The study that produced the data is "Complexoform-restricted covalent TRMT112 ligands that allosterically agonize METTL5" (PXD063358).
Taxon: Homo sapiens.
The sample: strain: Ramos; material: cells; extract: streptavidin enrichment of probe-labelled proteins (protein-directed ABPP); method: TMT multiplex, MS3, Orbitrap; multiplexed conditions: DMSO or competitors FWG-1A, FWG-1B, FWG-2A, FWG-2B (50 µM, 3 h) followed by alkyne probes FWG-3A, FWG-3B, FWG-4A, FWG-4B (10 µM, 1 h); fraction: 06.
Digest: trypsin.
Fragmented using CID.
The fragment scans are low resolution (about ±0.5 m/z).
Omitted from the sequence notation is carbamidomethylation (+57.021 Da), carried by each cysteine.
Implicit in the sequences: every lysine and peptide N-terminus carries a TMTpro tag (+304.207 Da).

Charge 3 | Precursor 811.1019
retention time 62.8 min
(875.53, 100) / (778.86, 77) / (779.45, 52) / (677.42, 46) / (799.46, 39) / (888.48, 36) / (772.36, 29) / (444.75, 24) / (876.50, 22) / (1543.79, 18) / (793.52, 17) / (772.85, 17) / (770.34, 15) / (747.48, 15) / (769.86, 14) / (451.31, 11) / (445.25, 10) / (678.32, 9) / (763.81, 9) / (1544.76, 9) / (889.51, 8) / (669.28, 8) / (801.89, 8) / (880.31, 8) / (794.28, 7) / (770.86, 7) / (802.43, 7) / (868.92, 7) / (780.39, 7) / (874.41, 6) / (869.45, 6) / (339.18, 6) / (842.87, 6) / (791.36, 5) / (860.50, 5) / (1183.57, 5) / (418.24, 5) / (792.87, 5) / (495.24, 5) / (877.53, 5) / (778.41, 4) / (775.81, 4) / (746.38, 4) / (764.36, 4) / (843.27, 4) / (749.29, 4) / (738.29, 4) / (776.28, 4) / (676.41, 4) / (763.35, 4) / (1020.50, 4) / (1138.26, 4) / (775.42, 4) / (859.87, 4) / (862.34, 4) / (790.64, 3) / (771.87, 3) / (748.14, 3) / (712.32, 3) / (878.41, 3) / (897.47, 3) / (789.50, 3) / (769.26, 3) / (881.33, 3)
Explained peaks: {"875.53": "b5", "778.86": "y12^2", "677.42": "y3", "888.48": "y5", "772.36": "b12^2", "444.75": "y5^2", "876.50": "b5+i", "1543.79": "b12", "747.48": "b4", "769.86": "y12-H2O^2", "451.31": "y1", "678.32": "y3+i", "1544.76": "b12+i", "889.51": "y5+i", "868.92": "b14-H2O^2", "339.18": "y3^2", "842.87": "y13^2", "791.36": "y4", "1183.57": "b8", "418.24": "b1", "495.24": "y6^2", "763.35": "b12-H2O^2"}
Candidate peptides:
  ISLEQPPNGSDTPNPEK (99%)
Mass error: -2.0 ppm; Intensity explained: 59%; Bonds covered: 9 of 16; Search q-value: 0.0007; Protein's organism: Homo sapiens; Precursor neutral mass: 2430.284 Da